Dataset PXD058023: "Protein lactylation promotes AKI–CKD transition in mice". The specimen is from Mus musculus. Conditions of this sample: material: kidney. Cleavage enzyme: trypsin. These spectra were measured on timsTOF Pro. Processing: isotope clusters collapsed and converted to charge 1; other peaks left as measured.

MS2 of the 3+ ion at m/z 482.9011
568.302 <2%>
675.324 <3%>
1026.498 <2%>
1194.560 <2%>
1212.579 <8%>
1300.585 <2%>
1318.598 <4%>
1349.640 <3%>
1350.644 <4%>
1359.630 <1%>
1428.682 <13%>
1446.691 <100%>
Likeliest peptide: PHWDEK[hydroxyisobutyryl]FHHK (confidence 40%)
Precursor neutral mass: 1445.681 Da
Labelled peaks: y4 (568.302); y9++ (675.324); y7 (1026.498); y8-H2O (1194.560); y8 (1212.579); b9 (1300.585); y9 (1349.640); y9 isotope (1350.644); p (1446.691)